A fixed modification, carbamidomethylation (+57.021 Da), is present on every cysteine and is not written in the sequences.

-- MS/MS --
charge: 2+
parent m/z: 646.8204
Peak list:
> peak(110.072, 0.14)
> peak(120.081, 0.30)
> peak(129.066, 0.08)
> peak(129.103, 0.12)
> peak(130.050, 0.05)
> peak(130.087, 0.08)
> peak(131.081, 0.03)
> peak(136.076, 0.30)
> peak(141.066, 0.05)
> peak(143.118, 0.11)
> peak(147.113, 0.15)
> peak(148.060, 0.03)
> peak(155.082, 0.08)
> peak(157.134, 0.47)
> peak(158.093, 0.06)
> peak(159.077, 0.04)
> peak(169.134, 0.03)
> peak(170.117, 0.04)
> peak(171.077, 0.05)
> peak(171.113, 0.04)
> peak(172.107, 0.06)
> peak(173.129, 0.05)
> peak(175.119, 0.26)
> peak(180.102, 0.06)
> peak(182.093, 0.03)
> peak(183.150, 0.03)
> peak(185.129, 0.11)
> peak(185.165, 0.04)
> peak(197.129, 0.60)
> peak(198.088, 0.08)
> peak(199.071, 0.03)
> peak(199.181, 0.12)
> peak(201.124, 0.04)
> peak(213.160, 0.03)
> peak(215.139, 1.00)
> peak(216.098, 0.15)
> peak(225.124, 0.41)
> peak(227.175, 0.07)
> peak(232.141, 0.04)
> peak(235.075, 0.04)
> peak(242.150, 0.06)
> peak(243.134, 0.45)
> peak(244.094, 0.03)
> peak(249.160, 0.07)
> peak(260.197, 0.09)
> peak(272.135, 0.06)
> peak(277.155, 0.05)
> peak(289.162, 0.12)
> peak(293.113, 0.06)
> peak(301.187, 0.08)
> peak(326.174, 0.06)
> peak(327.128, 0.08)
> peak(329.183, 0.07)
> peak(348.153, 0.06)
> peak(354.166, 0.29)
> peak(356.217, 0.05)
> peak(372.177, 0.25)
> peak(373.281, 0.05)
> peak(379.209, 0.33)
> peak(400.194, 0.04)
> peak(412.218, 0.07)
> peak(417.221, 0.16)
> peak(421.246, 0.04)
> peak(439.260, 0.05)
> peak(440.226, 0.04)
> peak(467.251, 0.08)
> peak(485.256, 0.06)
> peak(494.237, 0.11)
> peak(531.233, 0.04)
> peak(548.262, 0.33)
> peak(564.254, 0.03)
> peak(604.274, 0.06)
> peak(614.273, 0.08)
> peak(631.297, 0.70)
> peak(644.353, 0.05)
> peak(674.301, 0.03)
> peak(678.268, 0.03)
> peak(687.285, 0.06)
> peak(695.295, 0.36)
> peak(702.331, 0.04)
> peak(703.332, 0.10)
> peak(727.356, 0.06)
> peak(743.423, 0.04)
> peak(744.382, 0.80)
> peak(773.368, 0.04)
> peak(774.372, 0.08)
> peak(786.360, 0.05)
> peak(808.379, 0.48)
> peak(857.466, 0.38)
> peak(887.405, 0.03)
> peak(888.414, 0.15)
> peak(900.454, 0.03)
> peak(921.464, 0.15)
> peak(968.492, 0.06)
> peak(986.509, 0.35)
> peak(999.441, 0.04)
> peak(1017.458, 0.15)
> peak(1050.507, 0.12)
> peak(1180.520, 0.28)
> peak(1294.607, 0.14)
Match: ELEILM(+15.99)MQNR
Est. probability: 0.98
Modified residues: oxidation on M6
Error: -0.2 ppm
Explained intensity: 51%
Bond coverage: 8 of 9
Measured neutral mass: 1291.626 Da
Matched peaks:
175.12 y1
289.16 y2
417.22 y3
548.26 y4
695.30 y5
348.15 y5++
808.38 y6
921.46 y7
1050.51 y8
243.13 b2
372.18 b3
485.26 b4
158.09 y1-NH3
272.14 y2-NH3
400.19 y3-NH3
531.23 y4-NH3
631.30 y5-CH4SO
678.27 y5-NH3
744.38 y6-CH4SO
857.47 y7-CH4SO
986.51 y8-CH4SO
225.12 b2-H2O
354.17 b3-H2O
467.25 b4-H2O
215.14 a2
356.22 internal LEI

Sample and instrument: Organisms in this study: Spodoptera frugiperda and Trichoplusia ni. Sample conditions: strain: Sf21; material: cells; extract: tryptic peptides, high pH reversed-phase prefractionated; method: MaxQuant Andromeda peak list, HCD FTMS. Protease used: trypsin. Charge deconvolution was applied to those fragments whose charge was readable.